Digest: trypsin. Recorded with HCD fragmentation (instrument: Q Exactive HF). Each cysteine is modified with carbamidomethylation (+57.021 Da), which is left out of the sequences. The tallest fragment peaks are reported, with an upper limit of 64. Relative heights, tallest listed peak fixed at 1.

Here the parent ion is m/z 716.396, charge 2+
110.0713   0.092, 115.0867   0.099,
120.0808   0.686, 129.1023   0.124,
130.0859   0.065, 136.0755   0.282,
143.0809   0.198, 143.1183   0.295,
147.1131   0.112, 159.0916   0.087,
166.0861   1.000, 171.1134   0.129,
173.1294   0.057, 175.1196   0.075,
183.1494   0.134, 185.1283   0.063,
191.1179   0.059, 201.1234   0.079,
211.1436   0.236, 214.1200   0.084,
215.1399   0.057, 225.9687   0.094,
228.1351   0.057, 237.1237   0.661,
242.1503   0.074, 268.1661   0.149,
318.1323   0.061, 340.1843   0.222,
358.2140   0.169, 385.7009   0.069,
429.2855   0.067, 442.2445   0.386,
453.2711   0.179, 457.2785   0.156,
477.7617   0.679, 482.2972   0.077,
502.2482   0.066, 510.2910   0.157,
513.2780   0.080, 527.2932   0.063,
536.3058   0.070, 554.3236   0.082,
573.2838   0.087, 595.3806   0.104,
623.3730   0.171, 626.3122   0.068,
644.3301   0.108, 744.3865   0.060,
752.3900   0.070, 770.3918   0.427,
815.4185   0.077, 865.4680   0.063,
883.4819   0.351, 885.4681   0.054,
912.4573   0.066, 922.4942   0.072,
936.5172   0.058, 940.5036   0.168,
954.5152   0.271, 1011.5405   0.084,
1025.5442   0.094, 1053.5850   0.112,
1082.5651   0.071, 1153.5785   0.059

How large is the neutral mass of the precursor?
1430.777 Da, which is the difference m/z − 1.00728 multiplied by 2.

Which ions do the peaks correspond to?
166.0861: y1
237.1237: y2
922.4942: y9
171.1134: b2
268.1661: b3
510.2910: b5
623.3730: b6
940.5036: b9
1053.5850: b10
143.1183: a2
482.2972: a5
595.3806: a6
214.1200: int AAA
318.1323: int TSE
340.1843: int PIE
453.2711: int LPIE
554.3236: int PIEIT
120.0808: imm F

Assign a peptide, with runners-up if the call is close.
GLPIEITSEIAAAF (prob. 90%)

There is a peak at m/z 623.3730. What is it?
That peak, m/z 623.3730, is b6: the first 6 residues (GLPIEI), charge 1+.

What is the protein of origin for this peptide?
UDP-glucuronosyltransferase (F2P81_022751, A0A2U9CND9), residues 319 to 332 (shared; other genes: 1).

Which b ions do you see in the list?
b2, b3, b5, b6, b9 and b10.

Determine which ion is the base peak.
m/z 166.0861 is assigned as y1, that is, the last residue (F), charge 1+.